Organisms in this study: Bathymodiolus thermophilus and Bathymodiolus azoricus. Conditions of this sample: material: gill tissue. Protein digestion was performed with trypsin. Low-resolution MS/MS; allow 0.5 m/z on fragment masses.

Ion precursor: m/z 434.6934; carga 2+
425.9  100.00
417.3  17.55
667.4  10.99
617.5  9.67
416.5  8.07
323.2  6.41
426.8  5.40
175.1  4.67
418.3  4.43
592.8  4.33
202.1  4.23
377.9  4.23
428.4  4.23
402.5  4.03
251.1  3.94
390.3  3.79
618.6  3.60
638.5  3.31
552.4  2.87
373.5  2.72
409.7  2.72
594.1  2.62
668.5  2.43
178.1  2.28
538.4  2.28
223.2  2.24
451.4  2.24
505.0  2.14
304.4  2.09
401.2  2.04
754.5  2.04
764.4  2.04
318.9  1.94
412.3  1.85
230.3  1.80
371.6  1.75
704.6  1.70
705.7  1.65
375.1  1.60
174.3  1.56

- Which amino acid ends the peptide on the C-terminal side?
  Arginine, symbol R.

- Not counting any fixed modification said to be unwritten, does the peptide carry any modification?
  The answer is no.

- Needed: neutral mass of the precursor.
  (m/z − 1.00728) × 2 = 867.372 Da.

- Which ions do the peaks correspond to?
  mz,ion
304.4,y2 +ER
451.4,y3 +F
552.4,y4 +T
667.4,y5 +D
754.5,y6 +S
377.9,y6^2+
202.1,b2 +NS
418.3,b4 +DT
401.2,b4-NH3
425.9,p-H2O^2+
668.5,y5 isotope

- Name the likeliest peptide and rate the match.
  1. NSDTFER (confident, 98%)

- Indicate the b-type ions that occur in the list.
  b2 and b4.

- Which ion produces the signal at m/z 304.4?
  At m/z 304.4: y2, corresponding to the last 2 residues (ER), charge 1+.

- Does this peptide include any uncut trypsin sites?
  No.

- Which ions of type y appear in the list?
  y2, y3, y4, y5 and y6.